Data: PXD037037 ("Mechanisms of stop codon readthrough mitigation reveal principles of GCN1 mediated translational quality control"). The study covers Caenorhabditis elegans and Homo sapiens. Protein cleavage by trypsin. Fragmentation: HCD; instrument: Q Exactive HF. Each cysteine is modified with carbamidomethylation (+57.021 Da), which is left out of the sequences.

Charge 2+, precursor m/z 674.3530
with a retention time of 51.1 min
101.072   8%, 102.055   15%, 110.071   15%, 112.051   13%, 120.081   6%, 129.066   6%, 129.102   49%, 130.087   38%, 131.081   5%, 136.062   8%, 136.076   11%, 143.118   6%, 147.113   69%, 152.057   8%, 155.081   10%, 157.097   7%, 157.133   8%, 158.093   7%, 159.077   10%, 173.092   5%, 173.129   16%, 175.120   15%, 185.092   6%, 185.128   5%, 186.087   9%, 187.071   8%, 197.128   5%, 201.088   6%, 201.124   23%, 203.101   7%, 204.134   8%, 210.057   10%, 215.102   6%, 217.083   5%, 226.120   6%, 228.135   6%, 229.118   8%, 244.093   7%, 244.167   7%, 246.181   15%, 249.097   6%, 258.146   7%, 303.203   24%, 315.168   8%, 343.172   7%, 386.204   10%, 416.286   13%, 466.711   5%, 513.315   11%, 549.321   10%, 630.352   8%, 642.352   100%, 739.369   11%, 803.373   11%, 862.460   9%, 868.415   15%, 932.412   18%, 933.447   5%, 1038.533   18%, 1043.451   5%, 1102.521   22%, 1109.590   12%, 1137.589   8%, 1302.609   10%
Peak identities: 147.113: y1, 246.181: y2, 303.203: y3, 416.286: y4, 187.071: b2, 343.172: b3, 803.373: b7, 932.412: b8, 466.711: b8^2+, 1102.521: b10, 129.102: y1-H2O, 130.087: y1-NH3, 642.352: y6-H2O, 739.369: b7-CH4SO, 868.415: b8-CH4SO, 1137.589: b11-CH4SO, 159.077: a2, 157.097: int. GV, 102.055: imm E
Best candidate: ADRVVM(+15.99)DEIGVK
Conf.: very strong, 99%
Chemical formula: C56H98N16O20S
Matched intensity: 53%
Measured neutral mass: 1346.691 Da